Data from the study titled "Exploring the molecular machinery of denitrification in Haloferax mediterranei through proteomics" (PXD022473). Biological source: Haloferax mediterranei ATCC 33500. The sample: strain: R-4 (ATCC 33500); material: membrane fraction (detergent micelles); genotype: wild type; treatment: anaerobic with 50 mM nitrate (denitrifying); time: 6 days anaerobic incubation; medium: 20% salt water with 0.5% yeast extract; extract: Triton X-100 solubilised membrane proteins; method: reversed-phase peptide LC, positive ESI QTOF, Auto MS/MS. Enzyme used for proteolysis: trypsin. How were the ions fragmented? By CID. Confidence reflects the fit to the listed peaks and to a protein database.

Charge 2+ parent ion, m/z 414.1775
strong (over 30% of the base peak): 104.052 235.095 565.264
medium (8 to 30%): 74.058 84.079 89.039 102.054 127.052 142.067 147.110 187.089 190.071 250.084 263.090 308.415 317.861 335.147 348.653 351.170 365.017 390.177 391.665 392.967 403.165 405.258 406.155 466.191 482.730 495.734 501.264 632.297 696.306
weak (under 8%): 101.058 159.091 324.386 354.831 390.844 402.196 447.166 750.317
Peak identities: y1+ +K (147.110), y3+ +GM[+15.9949] (351.170), y4+ +D (466.191), y5+ +V (565.264), y6+ +M (696.306), y6++ (348.653), b2+ +MM (263.090), y4-CH4SO+ (402.196), y5-CH4SO+ (501.264), a2+ (235.095), internal-MVDG (403.165), Imm-K-NH3 (84.079), Imm-M (104.052)
Peptide: MMVDGM[+15.9949]K - very high
Precursor error: +2.1 ppm
Explained intensity: 55%
Bond coverage: 5 of 6
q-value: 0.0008
Order taken from the database: G5-M6